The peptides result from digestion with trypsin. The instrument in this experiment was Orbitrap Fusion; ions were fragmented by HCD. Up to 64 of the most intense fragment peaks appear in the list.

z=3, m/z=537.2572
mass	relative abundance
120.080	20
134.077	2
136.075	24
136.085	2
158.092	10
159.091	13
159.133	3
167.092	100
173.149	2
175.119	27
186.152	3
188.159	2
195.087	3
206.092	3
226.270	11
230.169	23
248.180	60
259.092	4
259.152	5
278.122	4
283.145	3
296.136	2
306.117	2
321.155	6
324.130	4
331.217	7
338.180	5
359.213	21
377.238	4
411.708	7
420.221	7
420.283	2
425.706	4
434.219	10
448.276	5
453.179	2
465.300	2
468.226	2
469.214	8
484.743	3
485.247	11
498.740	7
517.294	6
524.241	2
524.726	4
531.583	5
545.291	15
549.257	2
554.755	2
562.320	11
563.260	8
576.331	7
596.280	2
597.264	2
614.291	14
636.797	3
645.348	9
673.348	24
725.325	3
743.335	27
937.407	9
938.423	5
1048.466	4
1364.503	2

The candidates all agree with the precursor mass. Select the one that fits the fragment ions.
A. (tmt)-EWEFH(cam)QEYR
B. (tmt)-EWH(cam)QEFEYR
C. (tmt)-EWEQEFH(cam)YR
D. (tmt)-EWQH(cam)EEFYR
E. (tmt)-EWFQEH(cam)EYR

Choose D, (tmt)-EWQH(cam)EEFYR.

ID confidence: 0.90
Interpreted peaks: immonium F 120.080, immonium Y 136.075, y1-NH3+ 158.092, immonium W 159.091, y1+ 175.119, intact tag 230.169, internal EE 259.092, internal H(cam)E-CO 296.136, internal H(cam)E-H2O 306.117, y2-NH3+ 321.155, internal H(cam)E 324.130, a1+ 331.217, y2+ 338.180, b1+ 359.213, b4-NH3++ 425.706, b4++ 434.219, y3-NH3+ 468.226, y6++ 469.214, y3+ 485.247, b5++ 498.740, a2+ 517.294, y7-H2O++ 524.241, y7-NH3++ 524.726, parent-NH3+++ 531.583, b2+ 545.291, b6-NH3++ 554.755, b6++ 563.260, y4-H2O+ 596.280, y4-NH3+ 597.264, y4+ 614.291, b7++ 636.797, a3+ 645.348, b3+ 673.348, y5-H2O+ 725.325, y5+ 743.335, y6+ 937.407